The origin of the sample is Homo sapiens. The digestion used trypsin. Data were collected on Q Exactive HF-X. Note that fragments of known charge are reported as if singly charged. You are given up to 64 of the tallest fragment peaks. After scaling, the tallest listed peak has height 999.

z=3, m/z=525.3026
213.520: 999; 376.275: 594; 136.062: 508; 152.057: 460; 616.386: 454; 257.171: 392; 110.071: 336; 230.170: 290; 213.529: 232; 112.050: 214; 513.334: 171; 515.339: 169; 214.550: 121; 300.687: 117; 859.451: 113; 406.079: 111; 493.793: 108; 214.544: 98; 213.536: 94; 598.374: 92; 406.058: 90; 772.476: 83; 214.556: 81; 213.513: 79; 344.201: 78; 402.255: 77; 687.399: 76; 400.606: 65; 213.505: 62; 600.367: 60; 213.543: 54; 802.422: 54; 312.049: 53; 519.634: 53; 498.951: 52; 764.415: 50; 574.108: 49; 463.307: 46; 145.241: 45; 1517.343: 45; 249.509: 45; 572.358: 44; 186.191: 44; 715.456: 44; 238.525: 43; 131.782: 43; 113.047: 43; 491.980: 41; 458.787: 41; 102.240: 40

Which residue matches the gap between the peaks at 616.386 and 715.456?
The spacing of 99.070 matches valine (V), whose residue mass is 99.068.

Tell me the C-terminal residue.
That is lysine (K).

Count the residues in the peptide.
Its length is 11 residues.

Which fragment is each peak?
y1 +K[TMT6plex] at 376.275 | y2 +H at 513.334 | y2++ at 257.171 | y3 +S at 600.367 | y3++ at 300.687 | y4 +S at 687.399 | y4++ at 344.201 | y5 +D at 802.422 | y6 +G at 859.451 | b2 +[TMT6plex]-AT at 402.255 | b3 +L at 515.339 | b4 +T at 616.386 | b5 +V at 715.456 | b6 +G at 772.476 | b4-H2O at 598.374 | imm(H) at 110.071 | cleaved tag at 230.170

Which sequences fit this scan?
[TMT6plex]-ATLTVGDSSHK[TMT6plex] (0.99)

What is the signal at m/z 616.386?
m/z 616.386 corresponds to b4, i.e. the first 4 residues (ATLT), charge 1+.

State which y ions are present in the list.
y1, y2, y3, y4, y5 and y6.